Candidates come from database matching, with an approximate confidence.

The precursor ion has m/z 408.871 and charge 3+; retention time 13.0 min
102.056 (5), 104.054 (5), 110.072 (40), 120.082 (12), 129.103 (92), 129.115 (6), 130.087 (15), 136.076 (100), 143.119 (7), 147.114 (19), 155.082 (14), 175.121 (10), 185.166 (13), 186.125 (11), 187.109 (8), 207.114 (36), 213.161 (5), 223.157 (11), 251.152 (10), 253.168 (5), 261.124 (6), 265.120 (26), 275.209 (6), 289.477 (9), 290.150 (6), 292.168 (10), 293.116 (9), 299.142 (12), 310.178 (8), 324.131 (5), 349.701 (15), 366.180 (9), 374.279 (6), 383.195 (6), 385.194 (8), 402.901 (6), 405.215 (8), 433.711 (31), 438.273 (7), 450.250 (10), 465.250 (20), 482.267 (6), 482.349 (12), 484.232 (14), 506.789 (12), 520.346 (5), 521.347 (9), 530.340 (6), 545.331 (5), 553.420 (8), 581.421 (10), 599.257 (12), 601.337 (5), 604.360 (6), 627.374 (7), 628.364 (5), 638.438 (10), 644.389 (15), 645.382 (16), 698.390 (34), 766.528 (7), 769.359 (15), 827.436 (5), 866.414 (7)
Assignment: AYYEPYYKK
Est. probability: 99%
Share of listed intensity explained: 41% | Cleavages seen: 7 of 8 | Protein match: Penicillin binding protein transpeptidase domain (DEACI_0057, A0A8S0Y1E3) | Position in protein: 465-473 | Species: Acididesulfobacillus acetoxydans | Neutral mass: 1223.591 Da | Order not shown by the fragments: none
Fragment assignments: 102.056 = E immonium | 129.103 = y1-H2O | 130.087 = y1-NH3 | 136.076 = Y immonium | 147.114 = y1 | 207.114 = a2 | 275.209 = y2 | 349.701 = y5^2 | 385.194 = y8^3 | 405.215 = y6-H2O^2 | 438.273 = y3 | 601.337 = y4 | 698.390 = y5 | 827.436 = y6
Probably mixed in: IRVLVGKPGLDGHDR/4 at m/z 408.74, with 175.121 = y1 | 290.150 = y2 | 482.349 = b4 | 484.232 = y4 | 581.421 = b5 | 599.257 = y5 | 638.438 = b6 | 769.359 = y7 | 866.414 = y8

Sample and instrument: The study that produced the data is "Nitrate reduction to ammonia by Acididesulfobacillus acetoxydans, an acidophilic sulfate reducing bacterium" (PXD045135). The biological material was derived from Acididesulfobacillus acetoxydans. Conditions of this sample: strain: DSM 29876; material: cells; medium: anoxic basal medium with glycerol and yeast extract; time: mid-exponential phase; treatment: nitrate as electron acceptor (20 mM nitrate). The digest was prepared with trypsin. Mass spectrometer Orbitrap Exploris 480, fragmentation HCD.